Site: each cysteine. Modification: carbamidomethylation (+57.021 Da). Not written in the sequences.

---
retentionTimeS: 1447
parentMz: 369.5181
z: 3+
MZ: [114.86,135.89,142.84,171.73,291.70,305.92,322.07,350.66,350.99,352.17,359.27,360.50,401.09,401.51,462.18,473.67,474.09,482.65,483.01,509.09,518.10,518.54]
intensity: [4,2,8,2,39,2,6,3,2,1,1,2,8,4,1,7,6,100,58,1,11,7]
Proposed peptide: AAYTAVMSHR
Confidence: fairly confident
Competing matches: none close
Molecular formula: C47H75N15O14S; Calculated monoisotopic mass: 1105.5339 Da; Neutral mass: 1105.532 Da; Order taken from the database: A5-R10
Peak annotations: 135.89 = Imm-Y, 142.84 = b2, 350.66 = y6^2, 401.09 = y7^2, 473.67 = y8-18^2, 482.65 = y8^2, 518.10 = y9^2

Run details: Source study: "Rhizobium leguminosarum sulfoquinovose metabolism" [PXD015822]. This sample is of Rhizobium cf. leguminosarum origin. Sample conditions: material: whole cell lysate; treatment: sulfoquinovose. Proteins were cut into peptides with trypsin. Instrument: LTQ Orbitrap Elite, CID. MS2 resolution: low (0.5 m/z tolerance).